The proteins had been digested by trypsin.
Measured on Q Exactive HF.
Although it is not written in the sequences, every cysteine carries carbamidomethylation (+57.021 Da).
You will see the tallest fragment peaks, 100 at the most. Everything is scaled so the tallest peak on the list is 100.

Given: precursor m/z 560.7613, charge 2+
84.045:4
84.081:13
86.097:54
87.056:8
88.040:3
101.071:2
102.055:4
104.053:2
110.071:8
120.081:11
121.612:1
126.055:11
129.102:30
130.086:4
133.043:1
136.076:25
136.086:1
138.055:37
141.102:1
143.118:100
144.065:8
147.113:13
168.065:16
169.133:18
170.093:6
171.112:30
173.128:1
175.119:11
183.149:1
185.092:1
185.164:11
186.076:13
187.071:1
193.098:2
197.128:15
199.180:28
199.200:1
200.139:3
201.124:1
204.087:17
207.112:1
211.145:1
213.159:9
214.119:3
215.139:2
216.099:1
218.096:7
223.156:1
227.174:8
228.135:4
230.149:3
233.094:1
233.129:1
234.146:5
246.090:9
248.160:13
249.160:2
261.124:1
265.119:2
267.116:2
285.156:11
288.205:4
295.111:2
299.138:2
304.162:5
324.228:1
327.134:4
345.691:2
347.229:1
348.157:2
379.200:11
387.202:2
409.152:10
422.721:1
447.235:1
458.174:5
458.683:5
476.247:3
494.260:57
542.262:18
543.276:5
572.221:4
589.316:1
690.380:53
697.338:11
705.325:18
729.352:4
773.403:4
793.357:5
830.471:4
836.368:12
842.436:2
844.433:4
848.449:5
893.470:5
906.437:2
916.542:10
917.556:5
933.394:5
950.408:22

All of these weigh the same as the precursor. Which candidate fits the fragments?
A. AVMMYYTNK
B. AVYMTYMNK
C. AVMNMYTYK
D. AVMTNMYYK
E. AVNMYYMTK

E.

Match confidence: 0.99
Fragment matches: {"84.081": "K-17 immonium", "87.056": "N immonium", "104.053": "M immonium", "129.102": "y1-18", "130.086": "y1-17", "136.076": "Y immonium", "143.118": "a2", "147.113": "y1", "171.112": "b2", "230.149": "y2-18", "248.160": "y2", "285.156": "b3", "379.200": "y3", "409.152": "internal NMY", "458.174": "internal MYY", "542.262": "y4", "705.325": "y5", "836.368": "y6", "950.408": "y7"}